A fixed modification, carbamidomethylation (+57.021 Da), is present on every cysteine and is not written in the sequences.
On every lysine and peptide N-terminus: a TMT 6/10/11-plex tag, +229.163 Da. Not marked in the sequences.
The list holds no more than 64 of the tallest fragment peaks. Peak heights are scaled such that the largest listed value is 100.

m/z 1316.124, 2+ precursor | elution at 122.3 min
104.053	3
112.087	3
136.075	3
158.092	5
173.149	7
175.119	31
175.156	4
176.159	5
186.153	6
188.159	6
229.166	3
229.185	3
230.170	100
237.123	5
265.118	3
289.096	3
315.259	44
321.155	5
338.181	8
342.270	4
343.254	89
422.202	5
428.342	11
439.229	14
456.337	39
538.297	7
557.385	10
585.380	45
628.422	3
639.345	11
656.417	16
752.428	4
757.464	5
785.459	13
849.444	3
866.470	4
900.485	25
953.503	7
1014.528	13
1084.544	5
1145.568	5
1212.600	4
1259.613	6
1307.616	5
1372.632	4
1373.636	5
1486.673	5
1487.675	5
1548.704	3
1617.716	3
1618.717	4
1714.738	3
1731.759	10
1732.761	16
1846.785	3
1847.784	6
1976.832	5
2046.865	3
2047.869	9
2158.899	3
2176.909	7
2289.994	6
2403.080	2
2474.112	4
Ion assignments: y1 +R (175.119), y2 +Y (338.181), y3 +T (439.229), y4 +V (538.297), y5 +T (639.345), y6 +I (752.428), y7 +N (866.470), y8 +S (953.503), y9 +M (1084.544), y10 +Q (1212.600), y11 +C (1372.632), y12 +N (1486.673), y13 +M (1617.716), y14 +N (1731.759), y15 +D (1846.785), y17 +AE (2046.865), b1 +L (343.254), b2 +I (456.337), b3 +E (585.380), b4 +A (656.417), b5 +E (785.459), b6 +D (900.485), b7 +N (1014.528), b8 +M (1145.568), b9 +N (1259.613), y1-NH3 (158.092), y2-NH3 (321.155), y3-NH3 (422.202), y7-NH3 (849.444), y14-NH3 (1714.738), a1 (315.259), a2 (428.342), a3 (557.385), a4 (628.422), a5 (757.464), prec-NH3²⁺ (1307.616), internal TY-CO (237.123), internal TY (265.118), internal CQ (289.096), imm M (104.053), imm R-NH3 (112.087), imm Y (136.075), whole tag (230.170), y11 isotope (1373.636), y12 isotope (1487.675), y13 isotope (1618.717), y14 isotope (1732.761), y15 isotope (1847.784)
Peptide: LIEAEDNMNCQMSNITVTYR
ID confidence: firm, 99%
Mods: only the fixed ones
Monoisotopic mass: 2630.2341 Da
Share of listed intensity explained: 89%
Cleavages seen: 19 of 19
Precursor neutral mass: 2630.233 Da
Residues whose order the peaks leave open: none

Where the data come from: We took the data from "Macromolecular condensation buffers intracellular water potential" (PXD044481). In terms of species, the sample is from Mus musculus. Recorded for this sample: material: primary lung fibroblasts; tmt channels: control, hypoosmotic, hyperosmotic, low temperature, high temperature (duplicates) mixed in one run. The sample was digested using trypsin. Instrument used: Q Exactive. Fragmentation used: HCD.